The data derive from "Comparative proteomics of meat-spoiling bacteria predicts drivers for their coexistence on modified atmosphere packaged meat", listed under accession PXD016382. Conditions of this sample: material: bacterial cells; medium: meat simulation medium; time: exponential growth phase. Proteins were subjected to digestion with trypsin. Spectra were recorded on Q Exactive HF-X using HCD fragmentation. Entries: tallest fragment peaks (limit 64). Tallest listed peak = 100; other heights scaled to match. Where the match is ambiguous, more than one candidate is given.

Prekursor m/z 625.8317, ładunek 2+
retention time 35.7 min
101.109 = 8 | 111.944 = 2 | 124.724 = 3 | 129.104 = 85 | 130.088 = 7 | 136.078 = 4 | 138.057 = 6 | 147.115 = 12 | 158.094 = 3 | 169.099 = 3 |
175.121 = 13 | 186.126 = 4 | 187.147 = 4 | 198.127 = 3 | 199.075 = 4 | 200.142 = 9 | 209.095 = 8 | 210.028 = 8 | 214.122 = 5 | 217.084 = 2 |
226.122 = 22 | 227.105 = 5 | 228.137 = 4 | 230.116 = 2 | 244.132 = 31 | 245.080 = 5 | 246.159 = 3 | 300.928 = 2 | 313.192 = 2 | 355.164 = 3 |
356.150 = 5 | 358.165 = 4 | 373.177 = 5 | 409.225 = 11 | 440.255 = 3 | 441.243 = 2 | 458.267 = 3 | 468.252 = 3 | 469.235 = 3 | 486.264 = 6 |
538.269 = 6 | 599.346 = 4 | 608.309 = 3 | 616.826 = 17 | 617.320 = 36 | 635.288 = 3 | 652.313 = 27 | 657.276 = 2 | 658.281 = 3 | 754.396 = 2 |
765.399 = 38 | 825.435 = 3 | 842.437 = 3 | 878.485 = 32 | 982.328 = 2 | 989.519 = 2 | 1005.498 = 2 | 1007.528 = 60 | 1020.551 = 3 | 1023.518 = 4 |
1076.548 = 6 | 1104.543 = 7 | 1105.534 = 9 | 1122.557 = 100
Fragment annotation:
- 175.121: y1
- 246.159: y2
- 409.225: y3
- 538.269: y4
- 652.313: y5
- 765.399: y6
- 878.485: y7
- 1007.528: y8
- 1122.557: y9
- 244.132: b2
- 373.177: b3
- 486.264: b4
- 599.346: b5
- 842.437: b7
- 1005.498: b8
- 1076.548: b9
- 158.094: y1-NH3
- 635.288: y5-NH3
- 989.519: y8-H2O
- 1104.543: y9-H2O
- 1105.534: y9-NH3
- 226.122: b2-H2O
- 227.105: b2-NH3
- 355.164: b3-H2O
- 356.150: b3-NH3
- 468.252: b4-H2O
- 469.235: b4-NH3
- 101.109: a1
- 458.267: a4
- 616.826: prec-H2O^2
- 617.320: prec-NH3^2
- 200.142: internal IN-CO
- 217.084: internal N[Deamidated]E-CO
- 228.137: internal IN
- 245.080: internal N[Deamidated]E
- 358.165: internal N[Deamidated]EI
- 136.078: Y immonium
Suggested sequence: KN[Deamidated]EIINEYAR - secure, 99%
Monoisotopic mass: 1249.6303 Da
Intensity explained: 73%
Cleavages seen: 9 of 9
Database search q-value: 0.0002
Protein: Small ribosomal subunit protein uS15 (rpsO, A0AB35G1N5)
Stretches of unproven order: none